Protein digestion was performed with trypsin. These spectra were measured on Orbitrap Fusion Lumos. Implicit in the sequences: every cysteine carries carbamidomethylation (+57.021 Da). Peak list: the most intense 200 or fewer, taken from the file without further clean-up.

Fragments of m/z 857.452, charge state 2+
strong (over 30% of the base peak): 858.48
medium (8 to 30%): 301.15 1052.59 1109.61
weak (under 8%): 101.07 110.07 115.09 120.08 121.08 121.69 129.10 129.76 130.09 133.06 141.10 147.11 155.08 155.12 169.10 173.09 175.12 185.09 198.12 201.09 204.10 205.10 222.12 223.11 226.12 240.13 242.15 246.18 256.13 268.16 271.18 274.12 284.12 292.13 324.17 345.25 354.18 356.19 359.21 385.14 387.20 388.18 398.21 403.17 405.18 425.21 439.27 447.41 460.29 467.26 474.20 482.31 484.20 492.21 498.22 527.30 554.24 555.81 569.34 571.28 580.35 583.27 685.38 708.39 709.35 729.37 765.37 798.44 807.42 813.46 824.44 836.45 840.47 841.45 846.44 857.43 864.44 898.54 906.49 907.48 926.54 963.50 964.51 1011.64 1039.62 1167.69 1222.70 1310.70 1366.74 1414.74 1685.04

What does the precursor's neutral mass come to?
It comes to 1712.889 Da, via (m/z − 1.00728) × 2.

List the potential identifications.
* AEFGSLGPLLCSHVVK	high, 99%

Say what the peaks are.
110.07 (imm(H)) | 120.08 (imm(F)) | 121.08 (imm(F) 13C) | 129.10 (y1-H2O) | 130.09 (y1-NH3) | 147.11 (y1) | 173.09 (a2) | 201.09 (b2) | 246.18 (y2) | 268.16 (int. LGP) | 274.12 (int. FGS-H2O) | 292.13 (int. FGS) | 324.17 (int. SHV) | 345.25 (y3) | 405.18 (b4) | 474.20 (b5-H2O) | 482.31 (y4) | 484.20 (int. CSHV) | 492.21 (b5) | 569.34 (y5) | 729.37 (y6) | 824.44 (y7-H2O) | 1052.59 (y9) | 1109.61 (y10) | 1222.70 (y11) | 1366.74 (y13)

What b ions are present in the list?
b2, b4 and b5.

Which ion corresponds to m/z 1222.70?
The peak at m/z 1222.70 is y11: the last 11 residues (LGPLLCSHVVK), charge 1+.

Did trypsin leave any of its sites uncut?
There are none.

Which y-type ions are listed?
y1, y2, y3, y4, y5, y6, y9, y10, y11 and y13.